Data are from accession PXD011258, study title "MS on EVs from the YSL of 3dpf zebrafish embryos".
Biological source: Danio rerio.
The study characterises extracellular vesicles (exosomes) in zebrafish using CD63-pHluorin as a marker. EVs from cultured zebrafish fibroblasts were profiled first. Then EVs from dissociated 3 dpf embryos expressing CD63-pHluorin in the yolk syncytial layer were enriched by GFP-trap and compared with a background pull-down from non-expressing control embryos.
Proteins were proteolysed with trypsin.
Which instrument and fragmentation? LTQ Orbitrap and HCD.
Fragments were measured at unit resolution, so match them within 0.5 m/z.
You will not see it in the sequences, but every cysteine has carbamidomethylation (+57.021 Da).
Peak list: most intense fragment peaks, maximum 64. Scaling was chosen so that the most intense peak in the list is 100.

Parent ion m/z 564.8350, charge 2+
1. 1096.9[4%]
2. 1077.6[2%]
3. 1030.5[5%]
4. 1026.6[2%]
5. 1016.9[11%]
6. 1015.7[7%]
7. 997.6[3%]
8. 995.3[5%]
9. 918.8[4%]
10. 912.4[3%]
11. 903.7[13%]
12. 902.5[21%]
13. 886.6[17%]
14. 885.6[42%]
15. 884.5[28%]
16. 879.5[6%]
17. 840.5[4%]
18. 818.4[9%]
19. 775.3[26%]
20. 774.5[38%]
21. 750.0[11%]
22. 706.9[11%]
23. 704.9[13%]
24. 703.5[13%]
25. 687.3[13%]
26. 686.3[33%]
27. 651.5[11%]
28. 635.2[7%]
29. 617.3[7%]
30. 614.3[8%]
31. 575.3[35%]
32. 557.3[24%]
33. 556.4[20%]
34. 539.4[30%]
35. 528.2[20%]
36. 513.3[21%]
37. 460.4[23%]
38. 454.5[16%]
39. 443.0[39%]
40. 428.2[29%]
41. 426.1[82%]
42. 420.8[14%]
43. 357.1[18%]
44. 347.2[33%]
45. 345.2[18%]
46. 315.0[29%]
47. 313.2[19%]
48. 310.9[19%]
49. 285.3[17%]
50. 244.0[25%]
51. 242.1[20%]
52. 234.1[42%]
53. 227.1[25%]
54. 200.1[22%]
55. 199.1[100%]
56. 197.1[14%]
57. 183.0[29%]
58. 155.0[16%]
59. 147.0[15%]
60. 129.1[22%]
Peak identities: 199.1 a2+ | 426.1 b4+ | 234.1 y2+ | 774.5 y7+ | 575.3 y5+ | 347.2 y3+ | 884.5 y8-H2O+ | 227.1 b2+ | 557.3 y5-H2O+ | 460.4 y4+ | 129.1 y1-H2O+ | 902.5 y8+ | 147.0 y1+ | 703.5 y6+ | 1015.7 y9+ | 997.6 y9-H2O+
Best candidate: LLQAQDLLSK (confident, 99%)
PTMs: none | Formula: C50H89N13O16 | Monoisotopic mass: 1127.6550 Da | Precursor mass error: +0.4 ppm | Explained intensity: 42% | Bond coverage: 9 of 9 | Organism: Danio rerio | Observed mass: 1127.655 Da | Stretches of unproven order: none